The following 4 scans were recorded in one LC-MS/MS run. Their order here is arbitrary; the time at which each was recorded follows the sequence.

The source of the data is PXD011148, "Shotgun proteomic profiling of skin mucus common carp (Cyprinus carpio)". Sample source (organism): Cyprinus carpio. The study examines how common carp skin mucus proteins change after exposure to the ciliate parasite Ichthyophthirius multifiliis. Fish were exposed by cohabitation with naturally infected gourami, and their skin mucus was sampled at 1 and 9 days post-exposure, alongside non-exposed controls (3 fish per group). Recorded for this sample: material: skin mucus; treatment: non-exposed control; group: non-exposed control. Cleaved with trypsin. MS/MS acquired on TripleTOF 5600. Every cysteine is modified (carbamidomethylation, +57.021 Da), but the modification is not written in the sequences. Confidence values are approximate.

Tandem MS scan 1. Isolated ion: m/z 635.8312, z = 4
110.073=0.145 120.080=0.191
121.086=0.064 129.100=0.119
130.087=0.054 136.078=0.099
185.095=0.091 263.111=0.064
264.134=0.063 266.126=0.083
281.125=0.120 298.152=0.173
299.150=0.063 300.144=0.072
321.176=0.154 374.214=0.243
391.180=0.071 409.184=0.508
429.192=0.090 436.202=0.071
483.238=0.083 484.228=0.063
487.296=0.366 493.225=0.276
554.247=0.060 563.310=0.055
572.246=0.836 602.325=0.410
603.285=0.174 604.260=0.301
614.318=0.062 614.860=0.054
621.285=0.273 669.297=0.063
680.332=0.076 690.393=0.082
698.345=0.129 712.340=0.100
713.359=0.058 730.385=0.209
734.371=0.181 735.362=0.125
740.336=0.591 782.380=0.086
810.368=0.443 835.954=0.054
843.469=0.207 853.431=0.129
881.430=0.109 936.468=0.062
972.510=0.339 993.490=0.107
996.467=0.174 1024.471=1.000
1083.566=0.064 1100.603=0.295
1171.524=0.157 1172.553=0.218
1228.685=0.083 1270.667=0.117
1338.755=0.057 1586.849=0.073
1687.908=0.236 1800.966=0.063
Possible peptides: {"(+42.01)-THQYPALTTEQKKELQDIAQR": 0.99}
Annotation:
374.214  y3
487.296  y4
602.325  y5
730.385  y6
843.469  y7
972.510  y8
1100.603  y9
1228.685  y10
614.860  y10++
1586.849  y13
1687.908  y14
563.310  y14+++
1800.966  y15
281.125  b2
409.184  b3
572.246  b4
669.297  b5
740.336  b6
853.431  b7
713.359  y6-NH3
1083.566  y9-NH3
1338.755  y11-H2O
835.954  y14-NH3++
263.111  b2-H2O
391.180  b3-H2O
936.468  b8-H2O
712.340  b12-NH3++
1270.667  prec++
266.126  internal-HQ
429.192  internal-HQY
110.073  imm. H
136.078  imm. Y
Recorded at 44.6 min

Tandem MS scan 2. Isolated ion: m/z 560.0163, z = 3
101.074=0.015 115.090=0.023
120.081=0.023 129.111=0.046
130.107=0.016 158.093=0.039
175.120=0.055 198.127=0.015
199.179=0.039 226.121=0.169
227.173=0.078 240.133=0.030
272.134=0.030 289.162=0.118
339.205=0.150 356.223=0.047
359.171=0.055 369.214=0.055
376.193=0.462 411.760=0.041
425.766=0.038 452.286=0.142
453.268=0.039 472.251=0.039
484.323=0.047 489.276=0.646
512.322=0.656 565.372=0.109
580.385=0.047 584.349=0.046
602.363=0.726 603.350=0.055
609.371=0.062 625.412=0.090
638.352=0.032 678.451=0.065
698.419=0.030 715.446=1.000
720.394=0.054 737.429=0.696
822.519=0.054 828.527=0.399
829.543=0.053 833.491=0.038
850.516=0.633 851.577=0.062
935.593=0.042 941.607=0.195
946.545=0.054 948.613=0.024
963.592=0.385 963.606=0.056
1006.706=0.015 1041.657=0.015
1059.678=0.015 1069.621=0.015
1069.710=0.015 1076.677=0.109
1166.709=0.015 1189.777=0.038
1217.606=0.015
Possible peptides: {"KQVGVPQILILLSGGR": 0.99}
Annotation:
175.120  y1
289.162  y3
376.193  y4
489.276  y5
602.363  y6
715.446  y7
828.527  y8
941.607  y9
1166.709  y11
356.223  b3
512.322  b5
609.371  b6
737.429  b7
369.214  b7++
850.516  b8
425.766  b8++
963.592  b9
1076.677  b10
1189.777  b11
158.093  y1-NH3
272.134  y3-NH3
359.171  y4-NH3
472.251  y5-NH3
584.349  y6-H2O
698.419  y7-NH3
240.133  b2-NH3
120.081  b2-H2O++
339.205  b3-NH3
198.127  b4-H2O++
720.394  b7-NH3
833.491  b8-NH3
484.323  a5
822.519  a8
199.179  internal-IL-CO
227.173  internal-IL
452.286  internal-PQIL
565.372  internal-PQILI
678.451  internal-PQILIL
Recorded at 83.9 min

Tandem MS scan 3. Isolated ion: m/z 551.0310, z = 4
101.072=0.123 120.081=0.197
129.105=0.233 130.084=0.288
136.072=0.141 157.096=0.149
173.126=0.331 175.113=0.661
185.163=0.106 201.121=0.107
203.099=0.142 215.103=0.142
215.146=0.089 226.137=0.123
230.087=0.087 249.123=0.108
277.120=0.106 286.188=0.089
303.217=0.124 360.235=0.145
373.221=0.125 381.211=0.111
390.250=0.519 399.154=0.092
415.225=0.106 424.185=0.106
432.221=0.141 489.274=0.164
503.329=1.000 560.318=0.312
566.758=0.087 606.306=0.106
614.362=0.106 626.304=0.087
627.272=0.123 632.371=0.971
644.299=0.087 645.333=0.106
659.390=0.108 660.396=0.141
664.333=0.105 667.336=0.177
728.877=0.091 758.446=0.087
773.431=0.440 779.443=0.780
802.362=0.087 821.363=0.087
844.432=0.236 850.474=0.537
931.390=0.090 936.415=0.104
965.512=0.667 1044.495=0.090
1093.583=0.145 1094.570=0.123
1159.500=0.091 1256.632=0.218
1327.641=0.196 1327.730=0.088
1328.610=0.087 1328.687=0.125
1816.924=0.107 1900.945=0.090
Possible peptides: {"TTVDNSQKAYQDAFEISKR": 0.90}
Annotation:
303.217  y2
390.250  y3
503.329  y4
632.371  y5
779.443  y6
850.474  y7
965.512  y8
1093.583  y9
1256.632  y10
1327.641  y11
664.333  y11++
203.099  b2
286.188  y2-NH3
373.221  y3-NH3
614.362  y5-H2O
201.121  internal-TV
215.103  internal-VD
249.123  internal-FE-CO
277.120  internal-FE
101.072  imm. Q
120.081  imm. F
Recorded at 31.2 min

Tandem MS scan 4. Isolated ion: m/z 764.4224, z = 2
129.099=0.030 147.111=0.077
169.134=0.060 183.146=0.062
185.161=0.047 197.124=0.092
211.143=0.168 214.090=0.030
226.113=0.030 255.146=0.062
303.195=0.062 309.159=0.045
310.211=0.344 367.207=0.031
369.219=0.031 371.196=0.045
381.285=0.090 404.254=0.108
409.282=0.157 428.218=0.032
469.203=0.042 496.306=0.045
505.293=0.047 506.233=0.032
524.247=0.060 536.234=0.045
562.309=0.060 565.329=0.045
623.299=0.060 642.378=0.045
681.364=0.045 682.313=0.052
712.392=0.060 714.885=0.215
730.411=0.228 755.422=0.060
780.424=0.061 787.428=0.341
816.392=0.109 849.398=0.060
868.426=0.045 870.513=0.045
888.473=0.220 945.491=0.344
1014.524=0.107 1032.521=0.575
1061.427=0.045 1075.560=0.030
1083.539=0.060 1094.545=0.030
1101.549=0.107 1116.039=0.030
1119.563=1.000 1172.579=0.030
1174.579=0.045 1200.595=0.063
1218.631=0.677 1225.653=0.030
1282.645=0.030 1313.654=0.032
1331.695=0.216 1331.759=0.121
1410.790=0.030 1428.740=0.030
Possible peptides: {"VPIVSSGTGPAGTTGVK": 0.99}
Annotation:
147.111  y1
303.195  y3
404.254  y4
505.293  y5
562.309  y6
730.411  y8
787.428  y9
888.473  y10
945.491  y11
1032.521  y12
1119.563  y13
1218.631  y14
1331.695  y15
1428.740  y16
714.885  y16++
197.124  b2
310.211  b3
409.282  b4
496.306  b5
1225.653  b14
1282.645  b15
712.392  y8-H2O
1014.524  y12-H2O
1101.549  y13-H2O
1200.595  y14-H2O
565.329  b6-H2O
780.424  b9-H2O
169.134  a2
381.285  a4
755.422  prec-H2O++
211.143  internal-PI
Recorded at 28.7 min